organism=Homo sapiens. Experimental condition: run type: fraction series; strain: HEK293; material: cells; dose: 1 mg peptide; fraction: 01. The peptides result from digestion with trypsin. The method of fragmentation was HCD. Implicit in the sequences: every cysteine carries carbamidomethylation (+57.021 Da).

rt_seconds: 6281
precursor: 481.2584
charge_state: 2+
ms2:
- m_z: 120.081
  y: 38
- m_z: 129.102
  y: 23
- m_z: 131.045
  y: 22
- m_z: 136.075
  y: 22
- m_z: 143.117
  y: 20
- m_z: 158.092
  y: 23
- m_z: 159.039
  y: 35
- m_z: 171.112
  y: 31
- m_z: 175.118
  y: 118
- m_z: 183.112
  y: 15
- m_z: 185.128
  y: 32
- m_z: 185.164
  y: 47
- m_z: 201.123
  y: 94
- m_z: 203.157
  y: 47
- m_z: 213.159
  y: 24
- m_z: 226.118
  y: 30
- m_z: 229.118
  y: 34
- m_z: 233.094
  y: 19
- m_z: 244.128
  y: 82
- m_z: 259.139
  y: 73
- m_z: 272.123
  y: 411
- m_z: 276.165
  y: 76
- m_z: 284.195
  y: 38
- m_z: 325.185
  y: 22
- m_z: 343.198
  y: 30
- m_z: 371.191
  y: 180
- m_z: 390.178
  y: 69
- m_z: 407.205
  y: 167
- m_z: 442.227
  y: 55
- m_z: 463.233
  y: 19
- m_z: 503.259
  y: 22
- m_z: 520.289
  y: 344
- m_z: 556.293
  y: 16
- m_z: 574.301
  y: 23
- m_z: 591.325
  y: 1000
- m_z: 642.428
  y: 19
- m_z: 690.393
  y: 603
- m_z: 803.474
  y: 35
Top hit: (+43.01)-DIVALMTR - secure, 99%
Modified residues: carbamylation on the N-terminus
Molecular formula: C40H72N12O13S
Precursor error: -4.2 ppm
From protein: DNA topoisomerase 2-beta (TOP2B, Q02880)
Position in protein: 255-262
Protein's organism: Homo sapiens
Neutral mass: 960.502 Da
Order taken from the database: none
Marked peaks: 175.118 y1 | 276.165 y2 | 407.205 y3 | 520.289 y4 | 591.325 y5 | 690.393 y6 | 803.474 y7 | 159.039 b1 | 272.123 b2 | 371.191 b3 | 442.227 b4 | 158.092 y1-NH3 | 259.139 y2-NH3 | 390.178 y3-NH3 | 503.259 y4-NH3 | 574.301 y5-NH3 | 131.045 a1 | 244.128 a2 | 343.198 a3 | 143.117 int VA-CO | 171.112 int VA | 185.128 int AL | 185.164 int IV-CO | 213.159 int IV | 233.094 int MT | 284.195 int IVA